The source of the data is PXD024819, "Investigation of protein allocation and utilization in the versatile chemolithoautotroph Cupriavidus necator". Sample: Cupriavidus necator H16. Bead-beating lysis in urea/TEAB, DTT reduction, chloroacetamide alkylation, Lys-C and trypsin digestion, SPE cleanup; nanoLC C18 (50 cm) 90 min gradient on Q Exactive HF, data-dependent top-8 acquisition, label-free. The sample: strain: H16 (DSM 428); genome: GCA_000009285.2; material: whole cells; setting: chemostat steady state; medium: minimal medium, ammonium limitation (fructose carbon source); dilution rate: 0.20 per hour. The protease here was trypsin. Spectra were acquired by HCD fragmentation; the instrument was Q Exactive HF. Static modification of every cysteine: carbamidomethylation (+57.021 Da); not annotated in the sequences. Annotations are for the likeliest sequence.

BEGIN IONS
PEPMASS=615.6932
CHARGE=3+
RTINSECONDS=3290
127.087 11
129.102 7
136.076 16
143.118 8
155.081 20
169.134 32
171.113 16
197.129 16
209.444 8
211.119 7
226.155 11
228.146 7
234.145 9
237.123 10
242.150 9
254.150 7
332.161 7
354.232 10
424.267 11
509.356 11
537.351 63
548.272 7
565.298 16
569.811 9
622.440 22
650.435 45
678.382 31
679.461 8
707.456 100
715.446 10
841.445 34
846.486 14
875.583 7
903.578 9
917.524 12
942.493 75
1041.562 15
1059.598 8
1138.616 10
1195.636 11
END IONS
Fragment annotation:
| m/z | ion |
|---|---|
| 127.09 | int(GP-CO) |
| 129.10 | y1-H2O |
| 136.08 | imm. Y |
| 143.12 | int(IG-CO) |
| 155.08 | int(GP) |
| 169.13 | int(PV-CO) |
| 171.11 | int(IG) |
| 197.13 | int(PV) |
| 211.12 | b2-NH3 |
| 228.15 | b2 |
| 234.15 | y2 |
| 254.15 | int(GPV) |
| 332.16 | int(LW(+31.99)) |
| 354.23 | b7^2 |
| 424.27 | b4 |
| 509.36 | a5 |
| 537.35 | b5 |
| 548.27 | y4-NH3 |
| 565.30 | y4 |
| 569.81 | y9^2 |
| 622.44 | a6 |
| 650.44 | b6 |
| 678.38 | y5 |
| 679.46 | a7 |
| 707.46 | b7 |
| 841.45 | y6 |
| 875.58 | a9 |
| 903.58 | b9 |
| 942.49 | y7 |
| 1041.56 | y8 |
| 1138.62 | y9 |
| 1195.64 | y10 |
Putative peptide: ARPVLIGPVTYLW(+31.99)LSK (prob. 90%)
Elemental formula: C88H141N21O22 | Error: +1.0 ppm | Matched intensity: 89% | From protein: 5-methyltetrahydropteroyltriglutamate--homocysteine methyltransferase (metE, Q0K0V6)